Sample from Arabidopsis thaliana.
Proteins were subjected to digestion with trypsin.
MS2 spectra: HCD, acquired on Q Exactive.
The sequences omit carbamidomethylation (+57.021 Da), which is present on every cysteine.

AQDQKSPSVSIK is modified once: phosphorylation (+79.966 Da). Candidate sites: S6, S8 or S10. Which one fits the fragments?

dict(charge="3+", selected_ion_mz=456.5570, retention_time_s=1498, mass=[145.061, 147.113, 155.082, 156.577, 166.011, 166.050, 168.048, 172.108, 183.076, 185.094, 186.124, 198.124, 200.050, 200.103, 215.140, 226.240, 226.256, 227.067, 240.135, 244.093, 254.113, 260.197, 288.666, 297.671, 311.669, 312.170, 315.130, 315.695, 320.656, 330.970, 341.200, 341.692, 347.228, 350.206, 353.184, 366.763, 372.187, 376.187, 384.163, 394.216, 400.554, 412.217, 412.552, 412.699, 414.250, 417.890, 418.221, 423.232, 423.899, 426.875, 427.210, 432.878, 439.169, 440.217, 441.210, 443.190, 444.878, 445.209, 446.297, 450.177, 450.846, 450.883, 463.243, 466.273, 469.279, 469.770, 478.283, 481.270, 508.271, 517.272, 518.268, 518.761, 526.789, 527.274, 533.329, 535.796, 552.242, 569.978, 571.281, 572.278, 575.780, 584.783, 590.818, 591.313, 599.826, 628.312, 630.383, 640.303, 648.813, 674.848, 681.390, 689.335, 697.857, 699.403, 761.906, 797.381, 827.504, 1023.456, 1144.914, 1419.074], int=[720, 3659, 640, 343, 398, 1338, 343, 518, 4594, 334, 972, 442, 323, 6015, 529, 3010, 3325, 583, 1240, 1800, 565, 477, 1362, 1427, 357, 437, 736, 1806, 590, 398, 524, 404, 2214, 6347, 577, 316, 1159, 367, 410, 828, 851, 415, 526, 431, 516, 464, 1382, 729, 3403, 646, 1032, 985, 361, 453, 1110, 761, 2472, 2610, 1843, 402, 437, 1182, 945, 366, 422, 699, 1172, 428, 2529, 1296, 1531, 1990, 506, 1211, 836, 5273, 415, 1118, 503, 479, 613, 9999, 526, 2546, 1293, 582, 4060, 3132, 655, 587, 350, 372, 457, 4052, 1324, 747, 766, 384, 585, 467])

Placement on S6 fits y6^2+ at 315.695, y5 at 533.329 and y6 at 630.383; placement on S8 does not. The assignment to S6 agrees with y3 at 347.228, y4 at 446.297 and y6 at 630.383, while the assignment to S10 does not. Assigned site S6: AQDQKS(+79.97)PSVSIK.

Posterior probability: 0.99
Fragment matches: [(147.113, "y1"), (260.197, "y2"), (347.228, "y3"), (446.297, "y4"), (533.329, "y5"), (630.383, "y6"), (315.695, "y6^2+"), (797.381, "y7"), (463.243, "y8^2+"), (527.274, "y9^2+"), (584.783, "y10^2+"), (648.813, "y11^2+"), (432.878, "y11^3+"), (200.103, "b2"), (315.130, "b3"), (443.190, "b4"), (571.281, "b5"), (215.140, "y4-NH3^2+"), (699.403, "y7-H3PO4"), (350.206, "y7-H3PO4^2+"), (827.504, "y8-H3PO4"), (414.250, "y8-H3PO4^2+"), (478.283, "y9-H3PO4^2+"), (518.268, "y9-H2O^2+"), (518.761, "y9-NH3^2+"), (535.796, "y10-H3PO4^2+"), (575.780, "y10-H2O^2+"), (599.826, "y11-H3PO4^2+"), (183.076, "b2-NH3"), (640.303, "b6-H3PO4"), (320.656, "b6-H3PO4^2+"), (412.699, "b8-H3PO4^2+"), (172.108, "a2"), (423.899, "precursor-H3PO4^3+"), (450.883, "precursor-NH3^3+"), (185.094, "int PS"), (244.093, "int QD"), (372.187, "int DQK")]